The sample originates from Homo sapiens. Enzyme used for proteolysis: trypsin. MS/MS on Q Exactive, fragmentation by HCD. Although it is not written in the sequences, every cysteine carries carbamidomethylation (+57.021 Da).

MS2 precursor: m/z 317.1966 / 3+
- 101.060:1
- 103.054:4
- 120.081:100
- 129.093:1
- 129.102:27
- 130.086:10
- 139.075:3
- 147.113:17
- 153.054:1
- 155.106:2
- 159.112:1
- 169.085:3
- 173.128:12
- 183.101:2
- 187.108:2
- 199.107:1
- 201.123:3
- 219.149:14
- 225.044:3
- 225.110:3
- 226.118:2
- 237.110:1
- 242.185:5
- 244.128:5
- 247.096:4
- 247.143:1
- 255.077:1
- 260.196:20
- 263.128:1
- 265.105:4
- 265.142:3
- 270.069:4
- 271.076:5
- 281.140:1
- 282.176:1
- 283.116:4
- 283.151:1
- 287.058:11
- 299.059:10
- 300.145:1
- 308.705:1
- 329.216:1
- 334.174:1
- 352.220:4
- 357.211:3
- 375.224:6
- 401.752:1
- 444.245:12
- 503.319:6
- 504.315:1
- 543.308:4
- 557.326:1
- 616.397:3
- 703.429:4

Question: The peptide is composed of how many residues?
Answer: A total of 8 residues.

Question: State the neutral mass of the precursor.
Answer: M = (m/z − 1.00728) × 3 = 948.568 Da.

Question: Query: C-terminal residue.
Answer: That is lysine (K).

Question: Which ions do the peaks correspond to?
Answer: {"imm. F": 120.081, "y1-H2O": 129.102, "y1-NH3": 130.086, "y1": 147.113, "internal VS-CO": 159.112, "internal SL-CO": 173.128, "internal VS": 187.108, "internal SL": 201.123, "a2": 219.149, "y2-H2O": 242.185, "internal KD": 244.128, "b2": 247.143, "y2": 260.196, "y5²⁺": 308.705, "internal SLK": 329.216, "b3": 334.174, "y6²⁺": 352.220, "y3-H2O": 357.211, "y3": 375.224, "y7²⁺": 401.752, "internal SLKD": 444.245, "y4": 503.319, "y5": 616.397, "y6": 703.429}

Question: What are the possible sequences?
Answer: FVSLKDIK
Assignment confidence: 0.99

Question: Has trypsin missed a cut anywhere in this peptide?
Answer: 1 skipped, after K5.

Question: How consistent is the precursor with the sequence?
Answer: From the calculated m/z, 317.1954, an error of +3.7 ppm follows.

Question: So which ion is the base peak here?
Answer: Ion imm. F is the peak at m/z 120.081: the immonium ion of phenylalanine.

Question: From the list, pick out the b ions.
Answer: b2 and b3.